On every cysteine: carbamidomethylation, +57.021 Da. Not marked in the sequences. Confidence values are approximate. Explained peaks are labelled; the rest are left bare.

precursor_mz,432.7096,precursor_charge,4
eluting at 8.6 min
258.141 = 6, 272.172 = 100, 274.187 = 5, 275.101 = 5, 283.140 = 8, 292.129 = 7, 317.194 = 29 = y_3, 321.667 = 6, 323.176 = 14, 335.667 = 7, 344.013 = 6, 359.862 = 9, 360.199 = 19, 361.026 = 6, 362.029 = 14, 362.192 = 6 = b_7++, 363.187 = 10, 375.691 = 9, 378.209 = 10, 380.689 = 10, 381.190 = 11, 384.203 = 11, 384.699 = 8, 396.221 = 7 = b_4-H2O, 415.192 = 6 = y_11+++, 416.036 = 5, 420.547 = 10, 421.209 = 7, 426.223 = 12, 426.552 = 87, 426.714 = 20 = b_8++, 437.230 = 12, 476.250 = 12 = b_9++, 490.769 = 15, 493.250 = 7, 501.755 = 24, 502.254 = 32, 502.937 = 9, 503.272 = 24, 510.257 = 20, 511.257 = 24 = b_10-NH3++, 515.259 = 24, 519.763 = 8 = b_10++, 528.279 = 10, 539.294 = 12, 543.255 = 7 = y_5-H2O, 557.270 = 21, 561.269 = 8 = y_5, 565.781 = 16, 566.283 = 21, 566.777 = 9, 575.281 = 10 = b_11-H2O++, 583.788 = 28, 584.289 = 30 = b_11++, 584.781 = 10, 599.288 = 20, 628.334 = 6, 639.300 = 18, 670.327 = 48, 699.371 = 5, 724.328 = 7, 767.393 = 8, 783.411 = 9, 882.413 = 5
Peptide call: KVADATHEVSEEDAAR [90%]
Mods: none
Calculated monoisotopic mass: 1726.8122 Da
Intensity explained: 17%
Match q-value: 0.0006
Source protein: Regulatory protein RecX (recX, Q8VQX6)
Order not shown by the fragments: K1-A5, T6-H7, E12-D13, A14-R16
Further peaks fit a co-eluting peptide: GGQRAEALQDPR, charge 3, m/z 433.22; its peaks: y_2 272.172, y_4 515.259, b_6 599.288, b_7 670.327, b_8 783.411

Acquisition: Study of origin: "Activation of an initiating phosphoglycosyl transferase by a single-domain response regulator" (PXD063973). Organism(s): Myxococcus xanthus DK 1622. Proteins were cut into peptides with trypsin. Peptides were fragmented with HCD and the spectra were recorded on Orbitrap Exploris 480.